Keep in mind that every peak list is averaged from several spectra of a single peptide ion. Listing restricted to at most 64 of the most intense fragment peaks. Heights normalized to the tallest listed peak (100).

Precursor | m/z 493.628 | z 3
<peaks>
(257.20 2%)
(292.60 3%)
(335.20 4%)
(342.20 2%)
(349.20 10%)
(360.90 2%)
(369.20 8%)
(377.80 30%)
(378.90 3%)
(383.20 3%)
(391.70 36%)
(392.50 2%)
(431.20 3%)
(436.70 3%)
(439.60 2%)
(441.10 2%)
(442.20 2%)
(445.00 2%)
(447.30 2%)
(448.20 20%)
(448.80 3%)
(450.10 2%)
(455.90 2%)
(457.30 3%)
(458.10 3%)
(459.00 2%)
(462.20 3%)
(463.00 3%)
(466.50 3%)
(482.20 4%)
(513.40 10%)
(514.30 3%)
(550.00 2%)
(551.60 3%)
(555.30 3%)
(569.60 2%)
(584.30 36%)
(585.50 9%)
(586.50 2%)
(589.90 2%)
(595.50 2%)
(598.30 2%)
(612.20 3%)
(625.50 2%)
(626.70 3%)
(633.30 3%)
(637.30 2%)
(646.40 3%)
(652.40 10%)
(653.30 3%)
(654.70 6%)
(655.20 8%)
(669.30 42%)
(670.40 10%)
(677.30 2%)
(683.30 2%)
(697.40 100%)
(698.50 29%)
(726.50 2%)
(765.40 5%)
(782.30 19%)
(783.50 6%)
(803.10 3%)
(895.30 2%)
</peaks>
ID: AVGNVNNIIAPAVVK - secure, 99%
Modified residues: none
Formula: C66H115N19O19
Monoisotopic mass: 1477.8617 Da
From protein: Enolase 1-1 (eno101, P40370)
Species: Schizosaccharomyces pombe
Order not shown by the fragments: A1-V2, G3-V5, P11-K15
Peak annotations:
349.20	y7^2
391.70	b8^2
441.10	b5
448.20	b9^2
513.40	y5
514.30	y5 M+1
555.30	b6
584.30	y6
655.20	y13^2
669.30	b7
670.40	b7 M+1
697.40	y7
698.50	y7 M+1
782.30	b8

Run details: In terms of species, the sample is from Schizosaccharomyces pombe. Ions fragmented via CID. Fragments were measured at unit resolution, so match them within 0.5 m/z.